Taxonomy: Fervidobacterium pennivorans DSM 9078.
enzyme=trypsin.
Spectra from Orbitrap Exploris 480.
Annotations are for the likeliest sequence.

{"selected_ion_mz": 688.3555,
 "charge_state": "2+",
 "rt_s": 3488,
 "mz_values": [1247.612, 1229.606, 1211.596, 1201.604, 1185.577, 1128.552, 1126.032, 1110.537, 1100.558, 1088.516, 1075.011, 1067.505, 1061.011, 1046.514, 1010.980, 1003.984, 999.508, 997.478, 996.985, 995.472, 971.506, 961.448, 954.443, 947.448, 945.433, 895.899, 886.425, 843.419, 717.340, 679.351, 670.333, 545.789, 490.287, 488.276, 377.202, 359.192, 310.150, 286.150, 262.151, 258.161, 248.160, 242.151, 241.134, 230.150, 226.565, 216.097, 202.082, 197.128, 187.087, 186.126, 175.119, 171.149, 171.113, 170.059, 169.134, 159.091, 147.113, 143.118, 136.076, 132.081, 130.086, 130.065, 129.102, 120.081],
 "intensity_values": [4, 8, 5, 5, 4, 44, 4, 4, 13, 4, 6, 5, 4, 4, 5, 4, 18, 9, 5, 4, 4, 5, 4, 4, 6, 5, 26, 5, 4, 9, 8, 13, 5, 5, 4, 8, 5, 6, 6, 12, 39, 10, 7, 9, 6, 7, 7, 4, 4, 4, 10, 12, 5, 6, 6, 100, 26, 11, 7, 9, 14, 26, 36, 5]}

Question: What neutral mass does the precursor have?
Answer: Subtract 1.00728 from the m/z and multiply the result by 2: 1374.696 Da.

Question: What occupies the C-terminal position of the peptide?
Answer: It is lysine (K).

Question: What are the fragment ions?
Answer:
1128.552,b10
248.160,y2
129.102,y1-H2O
886.425,b8
147.113,y1
999.508,b9
130.086,y1-NH3
1100.558,a10
545.789,y9++
143.118,a2
679.351,parent-H2O++
230.150,y2-H2O
1229.606,b11
359.192,y3-H2O
171.113,b2
1201.604,a11
488.276,y8++
490.287,y4
1211.596,b11-H2O
377.202,y3
1110.537,b10-H2O

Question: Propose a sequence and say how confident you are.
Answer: GLDDRLSELETK - almost certain, 99%

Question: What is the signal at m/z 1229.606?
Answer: mz=1229.606; ion=b11; description=the first 11 residues (GLDDRLSELET), charge 1+

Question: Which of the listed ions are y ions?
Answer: y1, y2, y3, y4, y8 and y9.